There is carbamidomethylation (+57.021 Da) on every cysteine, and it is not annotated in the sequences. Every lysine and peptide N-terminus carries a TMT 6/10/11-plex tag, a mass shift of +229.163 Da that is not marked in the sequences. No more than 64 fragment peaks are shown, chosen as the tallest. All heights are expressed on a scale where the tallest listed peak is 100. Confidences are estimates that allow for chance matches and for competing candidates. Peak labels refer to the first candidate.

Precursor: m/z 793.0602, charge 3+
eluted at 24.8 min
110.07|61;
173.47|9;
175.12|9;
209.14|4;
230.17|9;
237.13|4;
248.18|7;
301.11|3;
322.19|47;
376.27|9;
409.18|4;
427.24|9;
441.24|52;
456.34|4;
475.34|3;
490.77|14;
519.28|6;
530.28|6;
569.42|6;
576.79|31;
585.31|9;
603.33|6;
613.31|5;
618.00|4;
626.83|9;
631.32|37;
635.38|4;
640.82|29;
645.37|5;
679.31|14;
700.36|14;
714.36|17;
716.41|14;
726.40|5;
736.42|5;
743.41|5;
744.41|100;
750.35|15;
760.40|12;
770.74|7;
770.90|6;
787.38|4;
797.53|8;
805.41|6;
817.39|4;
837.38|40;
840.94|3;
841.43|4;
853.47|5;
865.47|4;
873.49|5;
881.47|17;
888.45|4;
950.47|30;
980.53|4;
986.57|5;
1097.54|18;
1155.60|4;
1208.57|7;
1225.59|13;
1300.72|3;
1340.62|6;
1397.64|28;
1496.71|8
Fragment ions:
110.07  immonium H
175.12  y1
209.14  HV-CO internal
230.17  intact tag
237.13  HV internal
301.11  GDQ internal
322.19  y2
409.18  HVGD internal
441.24  b6++
490.77  b7++
519.28  b8++
530.28  b3
576.79  b9++
603.33  a4
631.32  b4
640.82  b10++
679.31  y6
714.36  b11++
716.41  a5
726.40  b5-H2O
744.41  b5
750.35  y7
770.90  b12++
787.38  p-NH3+++
805.41  b13-H2O++
817.39  y15++
837.38  y8
841.43  b14-NH3++
853.47  a6
881.47  b6
950.47  y9
980.53  b7
1097.54  y10
1208.57  y11-NH3
1225.59  y11
1340.62  y12
1397.64  y13
1496.71  y14
Putative IDs: {"GENTLHVGDQFLSAGANDFR": "99%"}
Mods: only the fixed ones
Monoisotopic mass: 2376.1661 Da
Error: -3.1 ppm
Matched intensity: 81%
Bonds covered: 14 of 19
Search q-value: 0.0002
Protein's organism: Chaetomium thermophilum
Measured neutral mass: 2376.159 Da

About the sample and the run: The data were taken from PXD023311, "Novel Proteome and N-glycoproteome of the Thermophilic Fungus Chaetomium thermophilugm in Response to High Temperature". Sample organism: Thermochaetoides thermophila. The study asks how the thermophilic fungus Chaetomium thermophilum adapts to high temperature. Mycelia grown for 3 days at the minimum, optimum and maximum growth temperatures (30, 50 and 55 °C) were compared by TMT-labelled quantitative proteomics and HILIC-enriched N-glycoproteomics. Digestion was done with trypsin. MS instrument: Q Exactive Plus | fragmentation: HCD.